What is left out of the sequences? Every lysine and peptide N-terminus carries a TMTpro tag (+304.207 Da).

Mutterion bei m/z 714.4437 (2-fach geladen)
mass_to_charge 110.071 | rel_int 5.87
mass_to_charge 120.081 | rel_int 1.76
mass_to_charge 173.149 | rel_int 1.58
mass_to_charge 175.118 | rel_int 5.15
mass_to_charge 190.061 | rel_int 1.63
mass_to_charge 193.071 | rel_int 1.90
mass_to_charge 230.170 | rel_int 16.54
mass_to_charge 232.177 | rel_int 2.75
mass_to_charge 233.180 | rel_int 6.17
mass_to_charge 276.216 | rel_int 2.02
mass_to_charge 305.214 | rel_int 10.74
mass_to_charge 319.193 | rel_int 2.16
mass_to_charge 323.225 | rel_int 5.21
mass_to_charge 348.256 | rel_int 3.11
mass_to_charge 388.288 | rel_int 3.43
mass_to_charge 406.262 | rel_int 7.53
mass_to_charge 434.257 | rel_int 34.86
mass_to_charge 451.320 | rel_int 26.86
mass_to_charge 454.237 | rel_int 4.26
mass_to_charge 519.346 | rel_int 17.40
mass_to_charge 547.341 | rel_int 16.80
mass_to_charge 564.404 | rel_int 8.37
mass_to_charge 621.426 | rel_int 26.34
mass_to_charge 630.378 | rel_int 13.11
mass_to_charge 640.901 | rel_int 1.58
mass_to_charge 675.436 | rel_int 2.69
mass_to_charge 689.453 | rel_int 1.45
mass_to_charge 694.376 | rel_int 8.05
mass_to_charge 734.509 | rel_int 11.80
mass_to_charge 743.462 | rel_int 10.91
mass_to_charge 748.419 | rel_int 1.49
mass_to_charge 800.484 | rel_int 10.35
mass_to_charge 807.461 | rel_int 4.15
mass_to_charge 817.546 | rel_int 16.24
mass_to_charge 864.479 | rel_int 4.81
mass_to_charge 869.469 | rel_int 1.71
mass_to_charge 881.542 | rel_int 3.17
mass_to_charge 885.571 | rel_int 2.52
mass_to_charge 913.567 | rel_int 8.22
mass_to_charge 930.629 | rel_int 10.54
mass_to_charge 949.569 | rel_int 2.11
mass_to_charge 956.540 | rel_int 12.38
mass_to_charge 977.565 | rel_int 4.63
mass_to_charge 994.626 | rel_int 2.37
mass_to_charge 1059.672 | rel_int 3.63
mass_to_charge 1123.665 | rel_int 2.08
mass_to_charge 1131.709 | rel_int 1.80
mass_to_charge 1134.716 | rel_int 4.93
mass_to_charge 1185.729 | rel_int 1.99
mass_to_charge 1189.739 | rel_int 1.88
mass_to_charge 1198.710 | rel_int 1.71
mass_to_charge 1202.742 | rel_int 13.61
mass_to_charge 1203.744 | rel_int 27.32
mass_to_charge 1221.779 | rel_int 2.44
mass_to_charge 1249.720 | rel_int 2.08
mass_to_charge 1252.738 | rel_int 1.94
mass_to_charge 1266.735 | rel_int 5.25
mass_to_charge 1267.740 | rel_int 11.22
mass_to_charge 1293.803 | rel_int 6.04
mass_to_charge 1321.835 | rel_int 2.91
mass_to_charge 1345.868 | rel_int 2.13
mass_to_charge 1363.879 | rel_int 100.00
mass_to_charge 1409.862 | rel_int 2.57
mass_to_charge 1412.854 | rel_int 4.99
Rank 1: EIM[+15.9949]LGLK [high, 99%]
Elemental formula: C52[13C]14H116N10[15N]4O17S | Calculated monoisotopic mass: 1426.8715 Da | Mass error: +1.0 ppm | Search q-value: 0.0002 | Protein: Glutamine--fructose-6-phosphate aminotransferase [isomerizing] 1 (Gfpt1, P47856) | Location: 521-527 | Protein's organism: Mus musculus | Stretches of unproven order: none
Ions assigned:
  451.320 y1
  564.404 y2
  621.426 y3
  734.509 y4
  881.542 y5
  994.626 y6
  434.257 b1
  547.341 b2
  694.376 b3
  807.461 b4
  864.479 b5
  977.565 b6
  817.546 y5-CH4SO
  930.629 y6-CH4SO
  630.378 b3-CH4SO
  743.462 b4-CH4SO
  800.484 b5-CH4SO
  913.567 b6-CH4SO
  406.262 a1
  519.346 a2
  949.569 a6
  305.214 intact tag

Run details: Sample: Mus musculus. The sample: strain: C57BL/6J; genotype: wild type; mixed in run: ages 6, 15, 24 and 30 months. enzyme=trypsin. Instrument for these spectra: Orbitrap Fusion Lumos.